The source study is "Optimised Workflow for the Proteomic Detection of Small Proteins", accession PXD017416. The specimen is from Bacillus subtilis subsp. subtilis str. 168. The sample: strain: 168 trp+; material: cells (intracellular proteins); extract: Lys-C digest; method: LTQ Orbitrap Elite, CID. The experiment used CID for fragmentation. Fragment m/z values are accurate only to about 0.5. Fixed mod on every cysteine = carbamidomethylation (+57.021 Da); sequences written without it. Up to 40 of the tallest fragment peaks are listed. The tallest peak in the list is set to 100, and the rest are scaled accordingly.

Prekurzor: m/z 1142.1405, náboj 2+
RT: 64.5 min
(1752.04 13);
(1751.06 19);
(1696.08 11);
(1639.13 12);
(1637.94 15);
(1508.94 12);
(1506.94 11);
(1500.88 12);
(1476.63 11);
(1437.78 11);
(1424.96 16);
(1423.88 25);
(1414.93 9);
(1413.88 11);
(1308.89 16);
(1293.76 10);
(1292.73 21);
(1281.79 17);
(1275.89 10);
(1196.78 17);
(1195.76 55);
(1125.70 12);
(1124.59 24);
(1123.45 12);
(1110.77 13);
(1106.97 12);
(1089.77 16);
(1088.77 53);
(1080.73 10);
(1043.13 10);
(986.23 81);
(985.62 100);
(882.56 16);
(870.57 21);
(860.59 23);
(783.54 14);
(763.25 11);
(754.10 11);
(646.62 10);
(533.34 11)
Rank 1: VVDLRTVSPLDIDTIIASVEK
Chance of being right: 99%
Alternative assignments: n/a
PTMs: none
Molecular formula: C101H175N25O34
Precursor mass error: -3.0 ppm
Bond coverage: 10 of 20
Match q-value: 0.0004
Organism: Bacillus subtilis
Peptide ends: one end was not made by the enzyme
Residues whose order the peaks leave open: L4-V7, P9-L10, T14-I15, A17-K21
Fragment matches:
985.62: y18++
1195.76: b11+
1088.77: y10+
1423.88: b13+
860.59: y8+
870.57: b8+
1751.06: b16+
1196.78: b11+ 13C
1308.89: b12+
1424.96: b13+ 13C
1089.77: y10+ 13C
1637.94: b15+
783.54: b7+
1752.04: b16+ 13C
1500.88: y14+
1639.13: b15+ 13C
1413.88: y13+
533.34: y5+
1506.94: b14-H2O+
1043.13: y19++
1080.73: b10+
1414.93: y13+ 13C